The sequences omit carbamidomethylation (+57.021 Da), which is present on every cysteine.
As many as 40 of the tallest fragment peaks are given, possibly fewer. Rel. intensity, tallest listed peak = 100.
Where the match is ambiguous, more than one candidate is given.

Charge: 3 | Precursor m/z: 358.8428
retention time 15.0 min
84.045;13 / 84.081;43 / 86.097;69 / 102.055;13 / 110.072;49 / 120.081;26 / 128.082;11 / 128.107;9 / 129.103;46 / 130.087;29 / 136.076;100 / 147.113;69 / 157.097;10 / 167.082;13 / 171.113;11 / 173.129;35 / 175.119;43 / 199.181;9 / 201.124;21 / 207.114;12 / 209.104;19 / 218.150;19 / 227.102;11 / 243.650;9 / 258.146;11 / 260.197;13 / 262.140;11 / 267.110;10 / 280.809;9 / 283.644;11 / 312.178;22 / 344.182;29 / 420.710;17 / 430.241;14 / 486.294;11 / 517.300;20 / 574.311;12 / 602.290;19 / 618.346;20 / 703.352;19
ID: YAHEYVHR (very high)
Mods: none; Molecular formula: C49H67N15O13; Theoretical neutral mass: 1073.5043 Da; Matched intensity: 33%; Cleavages seen: 5 of 7; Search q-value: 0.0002; Neutral mass: 1073.507 Da
Peak labels: immonium E-H2O (84.045) | immonium E (102.055) | immonium H (110.072) | immonium Y (136.076) | y1+ (175.119) | a2+ (207.114) | y6+++ (280.809) | y2+ (312.178) | y6++ (420.710) | y4+ (574.311) | y5+ (703.352)

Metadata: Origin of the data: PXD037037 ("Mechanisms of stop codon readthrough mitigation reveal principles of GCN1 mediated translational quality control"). Species listed for the study: Caenorhabditis elegans and Homo sapiens. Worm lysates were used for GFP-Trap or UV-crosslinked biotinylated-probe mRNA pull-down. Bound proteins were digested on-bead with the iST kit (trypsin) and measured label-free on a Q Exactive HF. Proteins were proteolysed with trypsin. Instrument: Q Exactive HF (fragmentation by HCD).